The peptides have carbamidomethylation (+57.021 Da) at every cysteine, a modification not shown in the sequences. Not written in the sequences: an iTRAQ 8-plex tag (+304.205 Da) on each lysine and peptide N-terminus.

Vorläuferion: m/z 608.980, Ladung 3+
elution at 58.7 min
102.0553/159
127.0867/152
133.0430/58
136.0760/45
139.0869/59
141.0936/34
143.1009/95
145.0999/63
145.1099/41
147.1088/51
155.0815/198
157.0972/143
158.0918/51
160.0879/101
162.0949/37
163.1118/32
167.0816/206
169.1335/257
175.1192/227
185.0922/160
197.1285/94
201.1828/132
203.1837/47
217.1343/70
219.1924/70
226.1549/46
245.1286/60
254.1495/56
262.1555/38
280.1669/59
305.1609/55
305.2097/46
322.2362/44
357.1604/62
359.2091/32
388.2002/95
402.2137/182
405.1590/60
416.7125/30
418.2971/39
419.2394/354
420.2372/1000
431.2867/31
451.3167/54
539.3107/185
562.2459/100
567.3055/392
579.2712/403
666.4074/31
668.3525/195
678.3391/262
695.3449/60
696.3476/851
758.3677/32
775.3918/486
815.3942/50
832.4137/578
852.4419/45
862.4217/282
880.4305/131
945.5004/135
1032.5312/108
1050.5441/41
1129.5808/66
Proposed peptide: DFEPSLGPVCPFR
Certainty: near certain
Modifications: only the fixed ones
Molecular formula: C76[13C]7H125N20[15N]O23S
Theoretical neutral mass: 1823.9183 Da
Bonds covered: 11 of 12
Protein: Decorin (DCN, P07585)
Position in protein: 45-57
Species: Homo sapiens
Observed mass: 1823.918 Da
Order not shown by the fragments: P11-F12
Peak assignments:
102.0553/159 (imm. E)
127.0867/152 (internal-GP-CO)
133.0430/58 (imm. C(cam))
136.0760/45 (unassigned)
139.0869/59 (unassigned)
141.0936/34 (unassigned)
143.1009/95 (unassigned)
145.0999/63 (unassigned)
145.1099/41 (unassigned)
147.1088/51 (unassigned)
155.0815/198 (internal-GP)
157.0972/143 (internal-PS-CO)
158.0918/51 (y1-NH3)
160.0879/101 (unassigned)
162.0949/37 (unassigned)
163.1118/32 (unassigned)
167.0816/206 (internal-PS-H2O)
169.1335/257 (internal-PV-CO)
175.1192/227 (y1)
185.0922/160 (internal-PS)
197.1285/94 (internal-PV)
201.1828/132 (unassigned)
203.1837/47 (unassigned)
217.1343/70 (internal-PF-CO)
219.1924/70 (unassigned)
226.1549/46 (unassigned)
245.1286/60 (internal-PF)
254.1495/56 (internal-GPV)
262.1555/38 (unassigned)
280.1669/59 (unassigned)
305.1609/55 (y2-NH3)
305.2097/46 (unassigned)
322.2362/44 (unassigned)
357.1604/62 (internal-PVC)
359.2091/32 (unassigned)
388.2002/95 (y6++)
402.2137/182 (y3-NH3)
405.1590/60 (internal-CPF)
416.7125/30 (y7++)
418.2971/39 (unassigned)
419.2394/354 (y3)
420.2372/1000 (b1)
431.2867/31 (unassigned)
451.3167/54 (unassigned)
539.3107/185 (a2)
562.2459/100 (y4-NH3)
567.3055/392 (b2)
579.2712/403 (y4)
666.4074/31 (unassigned)
668.3525/195 (a3)
678.3391/262 (y5)
695.3449/60 (unassigned)
696.3476/851 (b3)
758.3677/32 (y6-NH3)
775.3918/486 (y6)
815.3942/50 (y7-NH3)
832.4137/578 (y7)
852.4419/45 (a5)
862.4217/282 (b5-H2O)
880.4305/131 (b5)
945.5004/135 (y8)
1032.5312/108 (y9)
1050.5441/41 (b7)
1129.5808/66 (y10)

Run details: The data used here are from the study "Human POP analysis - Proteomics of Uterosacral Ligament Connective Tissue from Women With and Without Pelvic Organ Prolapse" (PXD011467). Sampled organism(s): Homo sapiens. Digested with trypsin. The spectra were recorded on Q Exactive.